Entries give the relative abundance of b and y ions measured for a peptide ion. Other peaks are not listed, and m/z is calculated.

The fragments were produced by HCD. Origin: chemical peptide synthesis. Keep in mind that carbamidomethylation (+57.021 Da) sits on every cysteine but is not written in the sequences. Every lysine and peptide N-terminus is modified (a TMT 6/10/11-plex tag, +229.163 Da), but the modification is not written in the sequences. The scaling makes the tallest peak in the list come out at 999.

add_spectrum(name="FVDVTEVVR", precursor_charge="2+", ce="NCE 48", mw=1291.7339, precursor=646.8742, peaks=[
    (175.1190,909,"y1"),
    (274.1874,120,"y2"),
    (373.2558,270,"y3"),
    (377.2386,400,"b1"),
    (476.3070,200,"b2"),
    (502.2984,50,"y4"),
    (591.3340,999,"b3"),
    (603.3461,60,"y5"),
    (690.4024,270,"b4"),
    (702.4145,330,"y6"),
    (791.4501,180,"b5"),
    (817.4414,50,"y7"),
    (916.5098,50,"y8"),
    (920.4927,160,"b6"),
    (1019.5611,10,"b7")
])

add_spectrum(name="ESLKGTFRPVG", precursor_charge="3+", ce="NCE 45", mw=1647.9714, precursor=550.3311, peaks=[
    (175.1077,190,"y2"),
    (272.1605,929,"y3"),
    (359.2128,999,"b1"),
    (428.2616,150,"y4"),
    (446.2448,879,"b2"),
    (458.7970,879,"b4++"),
    (487.3078,659,"b5++"),
    (537.8316,959,"b6++"),
    (545.8322,210,"y8++"),
    (559.3289,460,"b3"),
    (575.3300,380,"y5"),
    (611.3658,639,"b7++"),
    (645.8902,490,"y10++"),
    (676.3777,210,"y6"),
    (733.3992,559,"y7"),
    (737.9427,320,"b9++"),
    (787.4769,240,"b10++")
])

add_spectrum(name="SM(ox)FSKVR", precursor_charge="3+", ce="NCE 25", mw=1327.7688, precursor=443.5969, peaks=[
    (175.1190,959,"y1"),
    (274.1874,40,"y2"),
    (316.2263,60,"y3++"),
    (317.2022,70,"b1"),
    (359.7423,50,"y4++"),
    (433.2765,160,"y5++"),
    (464.2376,160,"b2"),
    (506.7942,40,"y6++"),
    (528.3016,809,"b5++"),
    (577.8358,999,"b6++"),
    (611.3060,50,"b3")
])

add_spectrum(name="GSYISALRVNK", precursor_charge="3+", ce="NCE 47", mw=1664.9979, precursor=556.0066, peaks=[
    (287.1917,160,"b1"),
    (374.2237,529,"b2"),
    (376.2757,340,"y1"),
    (429.7898,30,"y5++"),
    (490.3187,519,"y2"),
    (508.8243,20,"y7++"),
    (537.2870,999,"b3"),
    (539.3163,100,"b8++"),
    (565.3664,30,"y8++"),
    (589.3871,350,"y3"),
    (645.8720,30,"b10++"),
    (650.3711,420,"b4"),
    (737.4031,470,"b5"),
    (808.4402,270,"b6"),
    (921.5243,60,"b7"),
    (1016.6414,50,"y7"),
    (1129.7255,30,"y8")
])

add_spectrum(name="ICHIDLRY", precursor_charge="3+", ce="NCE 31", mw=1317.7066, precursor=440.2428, peaks=[
    (182.0812,30,"y1"),
    (320.6756,310,"b3++"),
    (338.1823,40,"y2"),
    (343.2543,280,"b1"),
    (377.2176,20,"b4++"),
    (408.7218,70,"y6++"),
    (434.7310,270,"b5++"),
    (451.2664,989,"y3"),
    (488.7371,50,"y7++"),
    (491.2731,20,"b6++"),
    (503.2849,979,"b2"),
    (566.2933,999,"y4"),
    (640.3438,629,"b3"),
    (679.3774,480,"y5"),
    (816.4363,80,"y6"),
    (976.4669,30,"y7")
])

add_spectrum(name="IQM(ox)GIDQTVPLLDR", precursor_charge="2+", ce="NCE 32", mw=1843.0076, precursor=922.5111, peaks=[
    (175.1190,999,"y1"),
    (290.1459,90,"y2"),
    (343.2543,779,"b1"),
    (403.2299,70,"y3"),
    (471.3128,490,"b2"),
    (516.3140,30,"y4"),
    (613.3668,689,"y5"),
    (618.3483,80,"b3"),
    (675.3697,40,"b4"),
    (712.4352,140,"y6"),
    (751.3876,10,"y13++"),
    (788.4538,100,"b5"),
    (813.4828,120,"y7"),
    (903.4807,310,"b6"),
    (941.5414,879,"y8"),
    (1031.5393,50,"b7"),
    (1056.5684,180,"y9"),
    (1132.5870,100,"b8"),
    (1169.6525,50,"y10"),
    (1226.6740,240,"y11"),
    (1231.6554,190,"b9"),
    (1373.7094,40,"y12"),
    (1441.7922,20,"b11"),
    (1501.7679,70,"y13"),
    (1669.9032,60,"b13")
])

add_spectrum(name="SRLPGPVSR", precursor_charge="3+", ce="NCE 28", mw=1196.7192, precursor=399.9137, peaks=[
    (175.1190,430,"y1"),
    (229.6397,390,"y4++"),
    (237.1553,999,"b2++"),
    (262.1510,70,"y2"),
    (293.6974,260,"b3++"),
    (306.6768,809,"y6++"),
    (317.2022,20,"b1"),
    (342.2237,20,"b4++"),
    (361.2194,90,"y3"),
    (363.2189,70,"y7++"),
    (370.7345,370,"b5++"),
    (419.2608,90,"b6++"),
    (441.2694,30,"y8++"),
    (458.2722,450,"y4"),
    (468.7950,400,"b7++"),
    (473.3033,30,"b2"),
    (512.3110,400,"b8++"),
    (515.2936,330,"y5"),
    (612.3464,390,"y6"),
    (725.4304,60,"y7")
])

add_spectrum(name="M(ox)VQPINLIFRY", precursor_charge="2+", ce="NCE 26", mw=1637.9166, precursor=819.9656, peaks=[
    (377.2056,320,"b1"),
    (476.2740,280,"b2"),
    (485.2507,80,"y3"),
    (598.3348,90,"y4"),
    (604.3326,679,"b3"),
    (729.4286,569,"b10++"),
    (814.4694,120,"b5"),
    (825.4617,130,"y6"),
    (928.5123,140,"b6"),
    (1035.5986,999,"y8"),
    (1041.5964,260,"b7"),
    (1154.6805,160,"b8"),
    (1163.6571,470,"y9"),
    (1262.7256,639,"y10"),
    (1301.7489,70,"b9")
])

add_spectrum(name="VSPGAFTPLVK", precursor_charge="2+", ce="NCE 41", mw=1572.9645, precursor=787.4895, peaks=[
    (329.2386,999,"b1"),
    (376.2757,949,"y1"),
    (416.2707,789,"b2"),
    (475.3441,430,"y2"),
    (513.3234,20,"b3"),
    (570.3448,200,"b4"),
    (588.4282,90,"y3"),
    (641.3820,380,"b5"),
    (685.4810,959,"y4"),
    (786.5287,160,"y5"),
    (788.4504,270,"b6"),
    (889.4981,200,"b7"),
    (933.5970,50,"y6"),
    (986.5508,10,"b8"),
    (1004.6342,30,"y7"),
    (1061.6556,30,"y8"),
    (1099.6349,50,"b9"),
    (1158.7084,80,"y9"),
    (1198.7034,20,"b10"),
    (1245.7405,40,"y10")
])

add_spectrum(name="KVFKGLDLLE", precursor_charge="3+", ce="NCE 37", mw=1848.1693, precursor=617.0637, peaks=[
    (148.0604,217,"y1"),
    (261.1445,174,"y2"),
    (294.2177,130,"b1++"),
    (343.7519,87,"b2++"),
    (417.2861,87,"b3++"),
    (587.4281,43,"b1"),
    (595.9150,43,"b4++"),
    (624.4258,130,"b5++"),
    (680.9678,87,"b6++"),
    (738.4813,999,"b7++"),
    (795.0233,261,"b8++"),
    (851.5654,43,"b9++"),
    (1163.6874,43,"y8")
])

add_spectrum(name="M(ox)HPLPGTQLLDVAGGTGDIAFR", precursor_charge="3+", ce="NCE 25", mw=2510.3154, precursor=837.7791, peaks=[
    (175.1190,20,"y1"),
    (322.1874,10,"y2"),
    (362.7043,20,"b4++"),
    (393.2245,30,"y3"),
    (490.2653,10,"b7++"),
    (506.3085,40,"y4"),
    (514.2645,60,"b2"),
    (532.2802,10,"y11++"),
    (554.2946,170,"b8++"),
    (610.8366,290,"b9++"),
    (621.3355,10,"y5"),
    (667.3786,160,"b10++"),
    (678.3569,40,"y6"),
    (702.8777,10,"y14++"),
    (724.4014,300,"b4"),
    (724.8921,579,"b11++"),
    (774.4263,280,"b12++"),
    (779.4046,40,"y7"),
    (809.9448,230,"b13++"),
    (817.4308,20,"y16++"),
    (821.4541,30,"b5"),
    (836.4261,100,"y8"),
    (838.4556,999,"b14++"),
    (866.9663,20,"b15++"),
    (893.4476,390,"y9"),
    (894.4680,290,"y18++"),
    (917.4902,20,"b16++"),
    (964.4847,350,"y10"),
    (979.5233,10,"b7"),
    (1003.5143,20,"b18++"),
    (1060.0564,10,"b19++"),
    (1063.5531,100,"y11"),
    (1095.5750,10,"b20++"),
    (1107.5818,10,"b8"),
    (1178.5801,180,"y12"),
    (1220.6659,20,"b9"),
    (1291.6641,90,"y13"),
    (1404.7482,20,"y14")
])

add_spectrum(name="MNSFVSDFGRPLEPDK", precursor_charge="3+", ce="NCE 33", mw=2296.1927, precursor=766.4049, peaks=[
    (294.6814,20,"y3++"),
    (361.2107,120,"b1"),
    (376.2757,400,"y1"),
    (464.2711,40,"y6++"),
    (475.2536,60,"b2"),
    (562.2856,40,"b3"),
    (570.8323,10,"y8++"),
    (588.3555,360,"y3"),
    (644.3666,999,"y9++"),
    (685.8398,330,"b10++"),
    (701.8801,40,"y10++"),
    (709.3541,110,"b4"),
    (717.3980,70,"y4"),
    (745.3961,60,"y11++"),
    (790.9083,20,"b12++"),
    (794.9302,50,"y12++"),
    (808.4225,90,"b5"),
    (830.4821,20,"y5"),
    (855.4296,170,"b13++"),
    (868.4645,40,"y13++"),
    (895.4545,40,"b6"),
    (911.9805,70,"y14++"),
    (927.5349,290,"y6"),
    (961.4694,230,"b15++"),
    (969.0020,120,"y15++"),
    (1010.4814,390,"b7"),
    (1157.5498,20,"b8"),
    (1214.5713,20,"b9"),
    (1287.7258,20,"y9")
])

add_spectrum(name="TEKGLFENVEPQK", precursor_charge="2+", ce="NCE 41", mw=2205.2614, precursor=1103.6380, peaks=[
    (331.2179,90,"b1"),
    (376.2757,480,"y1"),
    (460.2605,130,"b2"),
    (504.3343,100,"y2"),
    (567.8498,30,"b6++"),
    (601.3871,999,"y3"),
    (632.3711,90,"b7++"),
    (689.3926,210,"b8++"),
    (730.4297,130,"y4"),
    (738.9268,40,"b9++"),
    (803.4481,60,"b10++"),
    (817.5184,190,"b3"),
    (829.4981,50,"y5"),
    (874.5399,210,"b4"),
    (943.5410,50,"y6"),
    (987.6239,190,"b5"),
    (1072.5836,50,"y7"),
    (1134.6923,120,"b6"),
    (1219.6520,70,"y8"),
    (1263.7349,160,"b7"),
    (1332.7361,30,"y9"),
    (1377.7778,320,"b8"),
    (1476.8462,70,"b9"),
    (1605.8888,100,"b10")
])